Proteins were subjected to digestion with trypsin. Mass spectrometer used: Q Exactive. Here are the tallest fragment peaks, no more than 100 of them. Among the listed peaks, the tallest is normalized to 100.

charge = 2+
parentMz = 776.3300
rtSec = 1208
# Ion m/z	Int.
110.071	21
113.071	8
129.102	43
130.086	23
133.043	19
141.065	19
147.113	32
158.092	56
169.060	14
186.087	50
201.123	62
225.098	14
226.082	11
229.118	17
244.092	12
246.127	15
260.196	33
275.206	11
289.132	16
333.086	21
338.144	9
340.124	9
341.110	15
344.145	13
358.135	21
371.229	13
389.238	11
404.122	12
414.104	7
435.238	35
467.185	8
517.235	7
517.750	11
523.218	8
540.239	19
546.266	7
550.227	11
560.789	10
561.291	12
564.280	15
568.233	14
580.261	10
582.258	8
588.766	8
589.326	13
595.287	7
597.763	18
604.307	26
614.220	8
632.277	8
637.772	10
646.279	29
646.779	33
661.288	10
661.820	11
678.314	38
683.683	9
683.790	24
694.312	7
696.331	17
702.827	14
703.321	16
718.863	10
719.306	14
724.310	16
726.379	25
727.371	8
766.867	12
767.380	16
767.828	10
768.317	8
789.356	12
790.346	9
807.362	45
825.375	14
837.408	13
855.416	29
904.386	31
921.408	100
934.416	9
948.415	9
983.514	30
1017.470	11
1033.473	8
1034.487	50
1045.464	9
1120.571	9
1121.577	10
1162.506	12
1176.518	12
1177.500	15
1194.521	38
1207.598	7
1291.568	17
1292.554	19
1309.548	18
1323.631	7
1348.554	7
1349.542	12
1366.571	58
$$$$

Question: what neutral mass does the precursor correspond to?
Evaluating 2 × (m/z − 1.00728) gives 1550.645 Da.

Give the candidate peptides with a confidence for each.
NAGDC(+57.02)LNENEC(+57.02)KK
Certainty: 0.99

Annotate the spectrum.
mz,ion
147.113,y1
275.206,y2
435.238,y3
564.280,y4
807.362,y6
921.408,y7
1034.487,y8
517.750,y8²⁺
1194.521,y9
597.763,y9²⁺
1309.548,y10
1366.571,y11
683.790,y11²⁺
719.306,y12²⁺
186.087,b2
358.135,b4
129.102,y1-H2O
130.086,y1-NH3
546.266,y4-H2O
789.356,y6-H2O
790.346,y6-NH3
904.386,y7-NH3
1017.470,y8-NH3
1176.518,y9-H2O
1177.500,y9-NH3
1348.554,y11-H2O
1349.542,y11-NH3
169.060,b2-NH3
225.098,b3-H2O
226.082,b3-NH3
340.124,b4-H2O
341.110,b4-NH3
614.220,b6-NH3
158.092,a2
244.092,internal NE
289.132,internal C(+57.02)K
333.086,internal GDC(+57.02)
404.122,internal NEC(+57.02)
133.043,imm C(cam)

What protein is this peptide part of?
Leucine-rich repeat-containing protein 59 (MEDL_29533, A0A8S3SCM0), residues 122 to 134.